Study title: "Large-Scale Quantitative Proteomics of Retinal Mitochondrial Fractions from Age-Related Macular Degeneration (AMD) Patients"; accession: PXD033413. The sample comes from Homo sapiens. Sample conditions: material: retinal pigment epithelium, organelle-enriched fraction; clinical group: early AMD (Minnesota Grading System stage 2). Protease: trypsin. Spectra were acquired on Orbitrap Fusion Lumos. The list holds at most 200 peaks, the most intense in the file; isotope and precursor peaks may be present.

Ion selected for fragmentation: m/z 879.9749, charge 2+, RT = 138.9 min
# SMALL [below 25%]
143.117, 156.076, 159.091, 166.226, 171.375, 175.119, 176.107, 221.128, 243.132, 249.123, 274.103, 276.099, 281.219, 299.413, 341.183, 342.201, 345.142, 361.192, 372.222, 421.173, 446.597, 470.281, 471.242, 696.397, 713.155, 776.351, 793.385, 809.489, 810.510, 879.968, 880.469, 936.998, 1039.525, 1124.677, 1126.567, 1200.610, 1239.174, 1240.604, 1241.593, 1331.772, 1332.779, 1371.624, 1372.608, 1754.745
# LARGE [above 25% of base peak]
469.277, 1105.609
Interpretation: FTGDTLAMLLNIPPQK (90%)
Modifications: none
Formula: C80H131N19O23S
Calculated mass: 1757.9386 Da
Share of listed intensity explained: 33%
Protein match: Liprin-beta-2 (PPFIBP2, Q8ND30)
Residues: 755-770
Organism: Homo sapiens
Ion assignments: 372.222 is y3, 469.277 is y4, 696.397 is y6, 809.489 is y7, 249.123 is b2, 421.173 is b4, 221.128 is a2, 274.103 is TGD internal, 470.281 is y4 M+1